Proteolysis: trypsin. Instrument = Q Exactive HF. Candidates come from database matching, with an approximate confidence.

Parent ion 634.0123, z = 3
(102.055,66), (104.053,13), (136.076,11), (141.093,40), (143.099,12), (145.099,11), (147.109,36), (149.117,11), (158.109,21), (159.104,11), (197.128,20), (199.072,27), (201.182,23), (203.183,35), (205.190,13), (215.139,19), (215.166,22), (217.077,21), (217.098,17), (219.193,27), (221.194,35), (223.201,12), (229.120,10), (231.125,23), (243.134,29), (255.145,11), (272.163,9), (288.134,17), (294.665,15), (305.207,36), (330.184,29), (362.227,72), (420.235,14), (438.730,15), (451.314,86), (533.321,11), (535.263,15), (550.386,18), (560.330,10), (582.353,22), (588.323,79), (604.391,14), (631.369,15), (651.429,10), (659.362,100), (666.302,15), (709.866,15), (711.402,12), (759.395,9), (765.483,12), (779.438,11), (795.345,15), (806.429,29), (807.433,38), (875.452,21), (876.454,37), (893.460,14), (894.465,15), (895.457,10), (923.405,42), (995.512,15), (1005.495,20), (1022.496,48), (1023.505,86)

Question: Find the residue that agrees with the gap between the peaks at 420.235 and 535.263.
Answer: Observed 115.028, residue mass 115.027, matched to aspartate (D).

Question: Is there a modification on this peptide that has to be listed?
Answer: Yes, the peptide bears an iTRAQ 8-plex tag on the N-terminus, deamidation on N1 and an iTRAQ 8-plex tag on K11.

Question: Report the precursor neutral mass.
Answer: 1899.015 Da [(m/z − 1.00728) × 3].

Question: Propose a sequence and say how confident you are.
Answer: (+304.21)-N(+0.98)DMEQVINTVK(+304.21)
Confidence: almost certain

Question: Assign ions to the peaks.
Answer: 451.314 = y1, 102.055 = immonium E, 923.405 = b5, 550.386 = y2, 535.263 = b2, 795.345 = b4, 666.302 = b3, 420.235 = b1, 104.053 = immonium M, 765.483 = y4, 651.429 = y3

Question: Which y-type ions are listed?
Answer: y1, y2, y3 and y4.

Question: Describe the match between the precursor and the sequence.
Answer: Computed m/z 634.0150, giving -4.3 ppm error.

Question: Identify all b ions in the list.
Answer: b1, b2, b3, b4 and b5.

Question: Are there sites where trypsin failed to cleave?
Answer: None.